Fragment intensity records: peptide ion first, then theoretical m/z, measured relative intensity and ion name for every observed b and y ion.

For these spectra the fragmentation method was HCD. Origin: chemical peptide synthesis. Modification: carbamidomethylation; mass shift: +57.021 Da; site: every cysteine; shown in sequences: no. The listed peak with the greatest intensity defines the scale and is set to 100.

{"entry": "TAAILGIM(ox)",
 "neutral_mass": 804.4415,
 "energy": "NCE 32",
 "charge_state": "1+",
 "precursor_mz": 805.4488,
 "data": [[166.05,91,"y(1)"],[173.09,15,"b(2)"],[244.13,100,"b(3)"],[279.14,39,"y(2)"],[336.16,29,"y(3)"],[357.21,71,"b(4)"],[449.24,57,"y(4)"],[470.30,11,"b(5)"],[527.32,38,"b(6)"],[562.33,6,"y(5)"],[633.36,2,"y(6)"],[640.40,7,"b(7)"]]}

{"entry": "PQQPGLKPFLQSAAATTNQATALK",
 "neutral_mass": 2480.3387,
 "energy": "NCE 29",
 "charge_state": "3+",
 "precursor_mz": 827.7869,
 "data": [[147.11,9,"y(1)"],[226.12,100,"b(2)"],[260.20,6,"y(2)"],[331.23,7,"y(3)"],[354.18,89,"b(3)"],[423.74,2,"y(8) 2+"],[432.28,12,"y(4)"],[503.32,11,"y(5)"],[617.85,3,"b(11) 2+"],[621.34,22,"b(6)"],[631.38,5,"y(6)"],[661.37,2,"b(12) 2+"],[696.89,7,"b(13) 2+"],[732.40,7,"b(14) 2+"],[745.42,15,"y(7)"],[749.43,7,"b(7)"],[767.92,4,"b(15) 2+"],[818.44,4,"y(16) 2+"],[846.47,22,"y(8)"],[866.97,6,"y(17) 2+"],[925.99,2,"b(18) 2+"],[931.01,6,"y(18) 2+"],[947.52,41,"y(9)"],[993.55,5,"b(9)"],[1016.07,3,"y(20) 2+"],[1018.55,41,"y(10)"],[1064.59,54,"y(21) 2+"],[1089.59,39,"y(11)"],[1106.64,5,"b(10)"],[1128.62,3,"y(22) 2+"],[1160.63,14,"y(12)"],[1234.69,3,"b(11)"],[1247.66,26,"y(13)"],[1375.72,7,"y(14)"],[1488.80,2,"y(15)"],[1732.92,9,"y(17)"]]}

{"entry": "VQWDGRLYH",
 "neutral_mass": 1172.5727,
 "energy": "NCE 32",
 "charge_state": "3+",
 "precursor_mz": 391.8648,
 "data": [[156.08,100,"y(1)"],[228.13,7,"b(2)"],[319.14,7,"y(2)"],[323.18,21,"y(5) 2+"],[371.69,2,"b(6) 2+"],[380.69,7,"y(6) 2+"],[432.22,3,"y(3)"],[473.73,9,"y(7) 2+"],[529.24,21,"b(4)"],[645.35,17,"y(5)"],[760.37,34,"y(6)"],[946.45,4,"y(7)"]]}

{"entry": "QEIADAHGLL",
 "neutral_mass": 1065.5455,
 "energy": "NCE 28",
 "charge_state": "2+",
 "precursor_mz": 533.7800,
 "data": [[132.10,20,"y(1)"],[245.19,4,"y(2)"],[258.11,35,"b(2)"],[302.21,2,"y(3)"],[348.69,4,"y(7) 2+"],[371.19,10,"b(3)"],[383.18,1,"b(7) 2+"],[405.23,15,"y(8) 2+"],[411.69,9,"b(8) 2+"],[439.27,22,"y(4)"],[468.23,12,"b(9) 2+"],[510.30,33,"y(5)"],[557.26,1,"b(5)"],[625.33,50,"y(6)"],[696.37,100,"y(7)"],[765.35,1,"b(7)"],[809.45,46,"y(8)"],[822.37,1,"b(8)"],[935.46,1,"b(9)"],[938.49,7,"y(9)"]]}